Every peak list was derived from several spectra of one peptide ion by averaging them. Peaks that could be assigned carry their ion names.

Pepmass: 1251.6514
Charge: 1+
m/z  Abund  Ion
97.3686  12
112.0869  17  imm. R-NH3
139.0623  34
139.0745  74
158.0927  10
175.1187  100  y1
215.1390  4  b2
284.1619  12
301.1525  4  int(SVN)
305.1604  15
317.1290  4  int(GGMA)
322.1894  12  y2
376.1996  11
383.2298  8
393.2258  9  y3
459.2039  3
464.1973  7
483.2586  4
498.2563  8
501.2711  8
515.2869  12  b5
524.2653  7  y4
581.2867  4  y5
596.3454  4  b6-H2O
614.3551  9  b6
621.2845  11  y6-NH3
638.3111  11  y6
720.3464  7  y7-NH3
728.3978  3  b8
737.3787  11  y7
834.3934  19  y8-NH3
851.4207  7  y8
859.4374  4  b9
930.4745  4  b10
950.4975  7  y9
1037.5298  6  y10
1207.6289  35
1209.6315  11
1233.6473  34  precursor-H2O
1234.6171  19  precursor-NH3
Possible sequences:
  ITSVNVGGMAFR 0.99
Chemical formula: C54H90N16O16S | Share of listed intensity explained: 57% | Cleavages seen: 10 of 11 | Organism: Escherichia coli | Order not shown by the fragments: I1-T2

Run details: Taxonomy: Escherichia coli. Frag. method: HCD.